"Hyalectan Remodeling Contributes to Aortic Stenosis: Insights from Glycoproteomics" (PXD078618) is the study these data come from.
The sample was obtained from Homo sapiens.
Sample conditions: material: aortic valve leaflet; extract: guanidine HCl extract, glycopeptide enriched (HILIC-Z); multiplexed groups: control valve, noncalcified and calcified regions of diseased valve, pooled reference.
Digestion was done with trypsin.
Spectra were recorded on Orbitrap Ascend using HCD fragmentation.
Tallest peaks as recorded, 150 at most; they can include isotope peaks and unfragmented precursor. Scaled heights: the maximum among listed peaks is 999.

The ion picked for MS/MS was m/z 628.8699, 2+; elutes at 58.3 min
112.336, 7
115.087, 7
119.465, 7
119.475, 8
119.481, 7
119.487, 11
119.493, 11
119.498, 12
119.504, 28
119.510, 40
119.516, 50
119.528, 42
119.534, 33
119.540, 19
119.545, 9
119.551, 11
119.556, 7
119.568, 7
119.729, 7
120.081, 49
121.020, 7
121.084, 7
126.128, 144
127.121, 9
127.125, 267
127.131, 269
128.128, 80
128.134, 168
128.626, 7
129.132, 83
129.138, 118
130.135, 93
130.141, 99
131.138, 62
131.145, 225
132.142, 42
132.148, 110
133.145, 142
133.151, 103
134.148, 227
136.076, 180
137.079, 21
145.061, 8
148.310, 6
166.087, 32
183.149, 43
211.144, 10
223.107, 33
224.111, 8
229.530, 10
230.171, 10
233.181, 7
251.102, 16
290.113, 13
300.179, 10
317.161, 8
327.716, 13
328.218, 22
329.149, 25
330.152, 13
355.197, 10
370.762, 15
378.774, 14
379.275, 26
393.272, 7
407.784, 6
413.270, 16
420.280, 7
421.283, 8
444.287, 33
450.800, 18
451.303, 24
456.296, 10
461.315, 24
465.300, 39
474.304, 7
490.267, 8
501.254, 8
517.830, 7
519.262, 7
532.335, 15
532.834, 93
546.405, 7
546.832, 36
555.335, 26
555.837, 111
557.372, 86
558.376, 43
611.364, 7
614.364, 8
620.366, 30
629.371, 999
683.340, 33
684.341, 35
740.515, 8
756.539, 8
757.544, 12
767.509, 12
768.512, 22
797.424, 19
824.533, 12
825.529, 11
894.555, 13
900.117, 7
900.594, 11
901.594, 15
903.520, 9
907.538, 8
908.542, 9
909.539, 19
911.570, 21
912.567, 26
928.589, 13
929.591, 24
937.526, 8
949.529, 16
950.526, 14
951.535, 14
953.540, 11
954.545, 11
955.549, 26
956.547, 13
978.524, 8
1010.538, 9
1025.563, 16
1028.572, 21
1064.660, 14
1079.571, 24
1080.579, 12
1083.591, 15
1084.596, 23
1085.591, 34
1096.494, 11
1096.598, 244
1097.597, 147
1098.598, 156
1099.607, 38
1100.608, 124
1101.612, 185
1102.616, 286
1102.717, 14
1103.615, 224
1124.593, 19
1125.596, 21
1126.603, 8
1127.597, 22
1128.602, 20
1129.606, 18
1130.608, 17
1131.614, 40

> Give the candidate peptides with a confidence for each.
  [TMTpro]-RLPIGSYF, very high, 99%

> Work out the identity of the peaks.
127.131 tag reporter
127.125 tag reporter
134.148 tag reporter
131.145 tag reporter
136.076 immonium Y
128.134 tag reporter
126.128 tag reporter
133.145 tag reporter
129.138 tag reporter
132.148 tag reporter
133.151 tag reporter
130.141 tag reporter
130.135 tag reporter
557.372 b2-NH3+
129.132 tag reporter
128.128 tag reporter
131.138 tag reporter
120.081 immonium F
558.376 b2-NH3+ isotope
132.142 tag reporter
683.340 y6+
166.087 y1+
329.149 y2+
461.315 b1+
137.079 immonium Y isotope
911.570 b6-NH3+
928.589 b6+
767.509 b4-NH3+
824.533 b5-NH3+
900.594 a6+
825.529 b5-NH3+ isotope
127.121 tag reporter
421.283 b5++
121.084 immonium F isotope
546.405 a2+